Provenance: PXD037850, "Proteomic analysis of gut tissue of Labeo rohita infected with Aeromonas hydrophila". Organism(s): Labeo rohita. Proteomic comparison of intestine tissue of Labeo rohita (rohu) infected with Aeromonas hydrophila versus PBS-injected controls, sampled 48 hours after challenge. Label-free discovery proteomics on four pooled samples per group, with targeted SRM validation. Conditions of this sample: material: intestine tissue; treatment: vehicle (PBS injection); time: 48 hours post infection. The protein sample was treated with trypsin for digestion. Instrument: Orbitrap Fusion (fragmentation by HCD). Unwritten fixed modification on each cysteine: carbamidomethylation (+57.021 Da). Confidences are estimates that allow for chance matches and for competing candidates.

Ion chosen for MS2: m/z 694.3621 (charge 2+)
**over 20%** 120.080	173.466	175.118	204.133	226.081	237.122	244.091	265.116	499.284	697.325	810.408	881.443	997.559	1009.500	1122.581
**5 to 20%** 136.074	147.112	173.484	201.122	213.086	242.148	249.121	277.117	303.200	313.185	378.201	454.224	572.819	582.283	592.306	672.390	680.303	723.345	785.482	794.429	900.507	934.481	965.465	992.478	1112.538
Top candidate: ENFPDIQQLVGK, probability 95%
Chemical formula: C62H98N16O20 | Theoretical neutral mass: 1386.7143 Da | Precursor error: -3.4 ppm | Cleavages seen: 7 of 11 | Species: Labeo rohita | Measured neutral mass: 1386.710 Da | Stretches of unproven order: E1-N2, I6-L9
Labelled peaks: imm(F) (120.080), y1 (147.112), y2 (204.133), b2-H2O (226.081), b2 (244.091), y3 (303.200), int. PDIQ (454.224), y9^2 (499.284), y10^2 (572.819), int. PDIQQ (582.283), y7 (785.482), y8 (900.507), y9 (997.559)
Probably co-isolated: TYLQALPYFDR [z=2] - y1 (175.118), b2 (265.116), b3 (378.201), y5 (697.325), y6 (810.408), y7 (881.443), y8 (1009.500), y9 (1122.581)